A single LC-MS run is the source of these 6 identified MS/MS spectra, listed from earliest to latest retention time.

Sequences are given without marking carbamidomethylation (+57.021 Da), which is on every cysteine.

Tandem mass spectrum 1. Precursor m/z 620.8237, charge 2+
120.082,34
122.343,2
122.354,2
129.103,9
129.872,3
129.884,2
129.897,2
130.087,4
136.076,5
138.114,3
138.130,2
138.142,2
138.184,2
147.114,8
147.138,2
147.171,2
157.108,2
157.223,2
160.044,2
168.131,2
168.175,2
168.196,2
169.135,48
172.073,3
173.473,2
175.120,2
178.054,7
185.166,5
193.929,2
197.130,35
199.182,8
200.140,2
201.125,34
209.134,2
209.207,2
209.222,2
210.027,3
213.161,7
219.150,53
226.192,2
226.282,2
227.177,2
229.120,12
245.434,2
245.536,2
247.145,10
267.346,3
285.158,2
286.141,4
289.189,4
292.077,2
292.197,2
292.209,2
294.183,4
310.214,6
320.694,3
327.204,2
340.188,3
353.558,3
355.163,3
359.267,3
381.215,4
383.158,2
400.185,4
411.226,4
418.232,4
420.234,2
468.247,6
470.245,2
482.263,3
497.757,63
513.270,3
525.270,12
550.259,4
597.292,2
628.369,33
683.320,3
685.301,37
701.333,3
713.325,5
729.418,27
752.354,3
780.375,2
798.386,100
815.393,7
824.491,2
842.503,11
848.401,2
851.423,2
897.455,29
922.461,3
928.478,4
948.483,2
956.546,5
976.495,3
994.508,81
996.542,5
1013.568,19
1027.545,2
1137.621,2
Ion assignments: {"798.386": "y7", "994.508": "y9", "497.757": "y9++", "219.150": "a2", "169.135": "int VP-CO", "685.301": "y6", "197.130": "int VP", "120.082": "imm F", "897.455": "y8", "525.270": "y5", "247.145": "b2", "129.103": "y1-H2O", "147.114": "y1", "213.161": "int VL", "310.214": "int PVL", "468.247": "y4", "185.166": "int VL-CO", "381.215": "y3", "294.183": "y2", "130.087": "y1-NH3", "976.495": "y9-H2O", "470.245": "int PVLC", "780.375": "y7-H2O"}
Peptide candidates:
- FVPVLCGSSFK: 99%
Chemical formula: C58H89N13O15S
Monoisotopic mass: 1239.6322 Da
Share of listed intensity explained: 62%
Probable co-eluting peptide: DLGNLTPLEAAK/2 at m/z 621.34, with b2 229.120, b3 286.141, y3 289.189, b4 400.185, y4 418.232, b5 513.270, y6 628.369, y7 729.418, y8 842.503, y9 956.546, y10 1013.568

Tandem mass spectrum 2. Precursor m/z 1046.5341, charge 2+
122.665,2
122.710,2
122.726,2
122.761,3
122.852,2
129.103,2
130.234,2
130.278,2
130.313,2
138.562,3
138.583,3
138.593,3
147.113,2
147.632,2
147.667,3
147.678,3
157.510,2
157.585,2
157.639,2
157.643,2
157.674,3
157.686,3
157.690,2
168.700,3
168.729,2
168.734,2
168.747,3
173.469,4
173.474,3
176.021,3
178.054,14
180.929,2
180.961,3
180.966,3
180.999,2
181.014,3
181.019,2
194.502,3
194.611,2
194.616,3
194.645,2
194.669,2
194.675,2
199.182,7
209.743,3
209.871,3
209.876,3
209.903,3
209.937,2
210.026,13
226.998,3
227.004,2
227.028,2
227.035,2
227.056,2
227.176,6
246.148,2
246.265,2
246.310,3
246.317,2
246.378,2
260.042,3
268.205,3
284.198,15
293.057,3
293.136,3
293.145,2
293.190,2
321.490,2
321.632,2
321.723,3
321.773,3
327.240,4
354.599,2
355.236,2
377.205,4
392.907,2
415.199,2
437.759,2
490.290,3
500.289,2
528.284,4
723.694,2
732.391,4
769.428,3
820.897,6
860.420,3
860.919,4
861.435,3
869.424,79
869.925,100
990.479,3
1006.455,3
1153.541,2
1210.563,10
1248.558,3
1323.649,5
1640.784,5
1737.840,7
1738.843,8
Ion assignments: {"869.925": "y16++ 13C", "869.424": "y16++", "284.198": "b3", "1210.563": "y11", "1738.843": "y16 13C", "1737.840": "y16", "199.182": "a2", "820.897": "y15++", "227.176": "b2", "1640.784": "y15", "1323.649": "y12", "732.391": "y7", "377.205": "y3", "528.284": "int PPGYI", "327.240": "a4", "860.919": "y16-H2O++ 13C", "769.428": "b8", "861.435": "y8", "990.479": "y9", "860.420": "y16-H2O++", "490.290": "y4", "147.113": "y1", "415.199": "int PPGY", "1153.541": "y10", "355.236": "b4", "129.103": "y1-H2O"}
Peptide candidates:
- LIGAPPGYIGYEEGGQLTEK: 99%
Chemical formula: C95H146N22O31
Monoisotopic mass: 2091.0524 Da
Share of listed intensity explained: 58%

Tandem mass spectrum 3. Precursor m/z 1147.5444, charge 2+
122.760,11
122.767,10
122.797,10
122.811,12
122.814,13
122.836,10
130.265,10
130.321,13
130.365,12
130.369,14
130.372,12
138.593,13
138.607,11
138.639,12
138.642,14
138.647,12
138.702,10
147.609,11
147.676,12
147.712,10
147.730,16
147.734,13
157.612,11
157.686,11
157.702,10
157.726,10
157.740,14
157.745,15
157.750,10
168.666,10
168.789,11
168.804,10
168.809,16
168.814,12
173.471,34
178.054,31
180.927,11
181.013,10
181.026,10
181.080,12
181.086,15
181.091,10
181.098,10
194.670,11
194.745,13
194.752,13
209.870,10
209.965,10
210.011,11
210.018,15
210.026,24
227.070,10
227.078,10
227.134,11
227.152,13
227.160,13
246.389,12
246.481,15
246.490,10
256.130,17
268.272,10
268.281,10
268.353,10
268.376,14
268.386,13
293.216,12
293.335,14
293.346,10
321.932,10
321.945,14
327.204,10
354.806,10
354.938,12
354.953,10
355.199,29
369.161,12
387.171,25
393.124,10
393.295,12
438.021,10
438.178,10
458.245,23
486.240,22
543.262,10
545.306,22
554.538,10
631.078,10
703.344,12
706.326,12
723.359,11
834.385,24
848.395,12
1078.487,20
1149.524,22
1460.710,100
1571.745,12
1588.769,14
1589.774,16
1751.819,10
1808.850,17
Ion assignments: {"1460.710": "y13", "355.199": "int PSAV", "387.171": "b4", "834.385": "b8", "458.245": "a5", "486.240": "b5", "545.306": "y4", "1149.524": "y10", "1078.487": "y9", "1808.850": "y16", "256.130": "int PSA", "1589.774": "y14 13C", "1588.769": "y14", "848.395": "y7", "706.326": "b7", "1571.745": "y14-NH3", "369.161": "b4-H2O", "543.262": "b6", "1751.819": "y15"}
Peptide candidates:
- MPSAVGYQPTLATEMGDLQER: 90%
Chemical formula: C97H156N26O34S2
Monoisotopic mass: 2293.0719 Da
Share of listed intensity explained: 30%

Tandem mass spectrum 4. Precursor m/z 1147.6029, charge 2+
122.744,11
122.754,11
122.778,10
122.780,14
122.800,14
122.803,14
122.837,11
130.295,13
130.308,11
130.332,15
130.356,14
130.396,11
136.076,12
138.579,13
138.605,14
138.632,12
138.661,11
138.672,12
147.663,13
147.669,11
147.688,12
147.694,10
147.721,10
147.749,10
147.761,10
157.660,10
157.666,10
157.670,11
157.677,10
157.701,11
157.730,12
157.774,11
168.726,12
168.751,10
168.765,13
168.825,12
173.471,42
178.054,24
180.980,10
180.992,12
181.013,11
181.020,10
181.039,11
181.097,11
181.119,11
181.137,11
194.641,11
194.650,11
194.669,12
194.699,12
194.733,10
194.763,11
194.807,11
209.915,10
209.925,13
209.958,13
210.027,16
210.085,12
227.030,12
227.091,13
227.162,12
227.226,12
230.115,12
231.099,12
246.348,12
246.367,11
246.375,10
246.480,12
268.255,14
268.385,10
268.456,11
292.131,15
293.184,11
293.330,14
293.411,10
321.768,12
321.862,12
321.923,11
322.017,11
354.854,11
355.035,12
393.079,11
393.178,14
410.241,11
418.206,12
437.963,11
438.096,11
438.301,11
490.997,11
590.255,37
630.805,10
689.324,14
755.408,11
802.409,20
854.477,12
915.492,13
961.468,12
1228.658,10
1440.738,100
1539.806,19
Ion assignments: {"1440.738": "y13", "590.255": "y5", "802.409": "y7", "1539.806": "y14", "689.324": "y6", "915.492": "y8", "854.477": "b9", "418.206": "y3", "755.408": "b8", "410.241": "b5-H2O", "1228.658": "y11"}
Peptide candidates:
- GSVLAAQQVPDAEIILVGDENR: 90%
Chemical formula: C98H164N28O35
Monoisotopic mass: 2293.1914 Da
Share of listed intensity explained: 19%

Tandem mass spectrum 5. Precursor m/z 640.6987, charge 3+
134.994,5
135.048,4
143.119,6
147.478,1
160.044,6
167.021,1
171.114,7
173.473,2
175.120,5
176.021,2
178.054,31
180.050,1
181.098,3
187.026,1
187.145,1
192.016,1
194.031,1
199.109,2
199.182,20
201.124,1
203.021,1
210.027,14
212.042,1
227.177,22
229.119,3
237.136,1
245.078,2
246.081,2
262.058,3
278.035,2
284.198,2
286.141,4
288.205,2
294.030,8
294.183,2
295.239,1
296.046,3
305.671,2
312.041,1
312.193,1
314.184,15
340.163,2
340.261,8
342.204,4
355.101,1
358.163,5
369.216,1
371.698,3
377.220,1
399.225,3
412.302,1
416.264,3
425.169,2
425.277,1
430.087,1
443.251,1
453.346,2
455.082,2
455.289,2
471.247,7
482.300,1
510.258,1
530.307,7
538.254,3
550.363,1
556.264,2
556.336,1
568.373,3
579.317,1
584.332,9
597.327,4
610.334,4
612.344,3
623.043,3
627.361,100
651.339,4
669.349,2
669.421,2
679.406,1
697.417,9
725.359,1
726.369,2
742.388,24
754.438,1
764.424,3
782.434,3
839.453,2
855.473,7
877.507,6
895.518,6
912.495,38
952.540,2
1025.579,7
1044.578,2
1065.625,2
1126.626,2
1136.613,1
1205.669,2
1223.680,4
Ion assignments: {"627.361": "y5", "912.495": "y8", "742.388": "y6", "227.177": "b2", "199.182": "a2", "314.184": "y5++", "697.417": "b6", "340.261": "b3", "471.247": "int ILDE", "171.114": "int IG", "855.473": "y7", "530.307": "y4", "1025.579": "y9", "877.507": "b8-H2O", "143.119": "int IG-CO", "895.518": "b8", "175.120": "y1", "358.163": "int LDE", "286.141": "int GLD", "1223.680": "y11", "597.327": "int PTIGLD", "342.204": "int ILD", "610.334": "y5-NH3", "229.119": "int LD", "416.264": "y3", "612.344": "y11++", "568.373": "b5", "371.698": "y6++", "181.098": "int PT-H2O", "399.225": "int IGLD", "1065.625": "b10", "340.163": "int PNQ", "288.205": "y2", "199.109": "int PT", "294.183": "int PTI-H2O", "1126.626": "y10", "245.078": "int DE", "455.289": "int LILD", "669.421": "a6", "453.346": "b4", "305.671": "y5-NH3++", "1205.669": "y11-H2O", "284.198": "int IGL", "550.363": "b5-H2O", "201.124": "int LD-CO", "369.216": "int PTIG", "679.406": "b6-H2O", "725.359": "y6-NH3", "482.300": "int PTIGL", "312.193": "int PTI"}
Peptide candidates:
- ILILDEPTIGLDPNQIR: 99%
Chemical formula: C86H146N22O27
Monoisotopic mass: 1919.0728 Da
Share of listed intensity explained: 72%

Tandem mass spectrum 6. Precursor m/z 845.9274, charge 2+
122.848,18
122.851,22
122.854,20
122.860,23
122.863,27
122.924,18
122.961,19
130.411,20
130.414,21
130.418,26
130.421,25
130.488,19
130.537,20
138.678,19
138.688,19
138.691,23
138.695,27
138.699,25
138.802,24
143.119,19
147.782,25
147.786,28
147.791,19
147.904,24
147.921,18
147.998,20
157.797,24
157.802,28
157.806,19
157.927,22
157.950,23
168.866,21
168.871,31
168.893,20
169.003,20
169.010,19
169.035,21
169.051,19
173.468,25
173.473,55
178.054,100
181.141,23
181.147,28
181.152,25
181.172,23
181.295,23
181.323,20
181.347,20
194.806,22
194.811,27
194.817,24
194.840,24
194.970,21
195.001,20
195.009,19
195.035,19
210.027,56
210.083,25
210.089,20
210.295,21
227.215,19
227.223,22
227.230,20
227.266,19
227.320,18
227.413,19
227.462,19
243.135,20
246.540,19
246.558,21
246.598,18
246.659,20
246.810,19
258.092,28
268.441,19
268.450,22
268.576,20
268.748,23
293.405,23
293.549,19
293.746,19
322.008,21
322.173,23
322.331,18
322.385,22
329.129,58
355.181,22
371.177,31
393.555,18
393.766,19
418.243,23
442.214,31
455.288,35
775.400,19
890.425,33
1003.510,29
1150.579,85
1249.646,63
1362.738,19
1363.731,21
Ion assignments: {"1150.579": "y10", "1249.646": "y11", "329.129": "b3", "890.425": "y8", "442.214": "b4", "1003.510": "y9", "418.243": "y4", "1363.731": "y12 13C", "1362.738": "y12", "775.400": "y7"}
Peptide candidates:
- APCIVFIDEIDSVGR: 90%
Chemical formula: C74H119N19O24S
Monoisotopic mass: 1689.8396 Da
Share of listed intensity explained: 15%

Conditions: The material is from Candidatus Kuenenia stuttgartensis. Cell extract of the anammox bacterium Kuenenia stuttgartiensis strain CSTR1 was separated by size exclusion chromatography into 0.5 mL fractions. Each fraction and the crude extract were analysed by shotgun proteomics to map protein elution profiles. Recorded for this sample: run type: fraction series; strain: CSTR1; material: cell extract; extract: size exclusion fraction F4 (0.5 mL); fraction: F4. The digesting enzyme was trypsin. Tandem mass spectra were obtained on Orbitrap Fusion by means of HCD fragmentation.